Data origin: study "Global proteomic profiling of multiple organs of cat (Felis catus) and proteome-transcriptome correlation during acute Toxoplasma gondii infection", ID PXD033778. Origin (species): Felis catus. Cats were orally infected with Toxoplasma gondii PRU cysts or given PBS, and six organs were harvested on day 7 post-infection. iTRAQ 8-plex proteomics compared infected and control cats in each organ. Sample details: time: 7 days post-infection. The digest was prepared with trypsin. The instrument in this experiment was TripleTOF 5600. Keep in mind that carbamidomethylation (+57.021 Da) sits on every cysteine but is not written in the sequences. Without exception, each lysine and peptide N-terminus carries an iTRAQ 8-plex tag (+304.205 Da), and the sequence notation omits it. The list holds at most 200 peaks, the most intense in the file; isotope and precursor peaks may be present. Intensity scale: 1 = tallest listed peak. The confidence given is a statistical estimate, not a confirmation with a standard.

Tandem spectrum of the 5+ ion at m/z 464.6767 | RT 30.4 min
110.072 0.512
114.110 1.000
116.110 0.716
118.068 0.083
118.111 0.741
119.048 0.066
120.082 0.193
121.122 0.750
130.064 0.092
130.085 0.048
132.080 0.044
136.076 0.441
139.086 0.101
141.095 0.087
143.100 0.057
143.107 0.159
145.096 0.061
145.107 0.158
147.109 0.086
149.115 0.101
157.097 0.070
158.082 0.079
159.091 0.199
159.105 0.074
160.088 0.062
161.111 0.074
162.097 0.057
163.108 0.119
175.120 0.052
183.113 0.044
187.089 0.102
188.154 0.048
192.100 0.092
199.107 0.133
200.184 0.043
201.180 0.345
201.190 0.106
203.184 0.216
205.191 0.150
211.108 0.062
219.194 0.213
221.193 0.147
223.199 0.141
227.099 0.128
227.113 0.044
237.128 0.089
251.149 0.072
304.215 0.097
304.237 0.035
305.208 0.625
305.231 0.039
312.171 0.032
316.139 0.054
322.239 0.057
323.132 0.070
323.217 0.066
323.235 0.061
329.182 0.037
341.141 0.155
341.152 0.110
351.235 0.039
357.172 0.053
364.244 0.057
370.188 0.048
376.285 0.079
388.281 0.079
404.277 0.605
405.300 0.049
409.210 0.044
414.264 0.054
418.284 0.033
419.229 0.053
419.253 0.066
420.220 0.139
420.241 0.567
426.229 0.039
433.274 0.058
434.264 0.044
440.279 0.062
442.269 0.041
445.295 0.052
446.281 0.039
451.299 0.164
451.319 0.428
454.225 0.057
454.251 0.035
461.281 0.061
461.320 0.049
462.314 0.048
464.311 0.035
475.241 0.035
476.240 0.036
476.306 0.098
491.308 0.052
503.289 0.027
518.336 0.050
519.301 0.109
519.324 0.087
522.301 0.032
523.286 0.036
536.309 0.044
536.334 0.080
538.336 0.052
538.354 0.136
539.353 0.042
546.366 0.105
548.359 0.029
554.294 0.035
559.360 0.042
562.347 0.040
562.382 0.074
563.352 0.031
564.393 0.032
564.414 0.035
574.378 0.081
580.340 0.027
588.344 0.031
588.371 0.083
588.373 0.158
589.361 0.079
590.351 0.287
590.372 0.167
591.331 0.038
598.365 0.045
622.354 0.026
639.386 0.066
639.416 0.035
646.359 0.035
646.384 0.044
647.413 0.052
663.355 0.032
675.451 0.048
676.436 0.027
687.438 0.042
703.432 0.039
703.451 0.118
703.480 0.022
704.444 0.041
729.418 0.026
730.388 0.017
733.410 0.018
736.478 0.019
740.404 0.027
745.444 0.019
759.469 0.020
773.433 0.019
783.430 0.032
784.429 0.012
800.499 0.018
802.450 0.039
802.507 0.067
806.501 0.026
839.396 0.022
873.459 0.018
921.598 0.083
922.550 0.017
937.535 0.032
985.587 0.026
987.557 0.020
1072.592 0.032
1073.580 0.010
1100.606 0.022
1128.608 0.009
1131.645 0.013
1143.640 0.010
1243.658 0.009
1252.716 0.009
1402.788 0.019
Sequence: DVKPENLLYTSK 99%
Formula: C84[13C]21H175N24[15N]3O30
Calculated monoisotopic mass: 2318.3614 Da
Intensity explained: 32%
Bond coverage: 9 of 11
Residues the ladder does not order: P4-E5
Fragment assignments:
tag reporter: 114.110
tag reporter: 121.122
tag reporter: 118.111
tag reporter: 116.110
b1: 420.241
immonium Y: 136.076
y1: 451.319
y2: 538.354
b2: 519.301
b3^2: 476.306
b5^2: 589.361
y3: 639.386
precursor-NH3^5: 461.281
a2: 491.308
b6^2: 646.384
y2 M+1: 539.353
y4: 802.450
b8^2: 759.469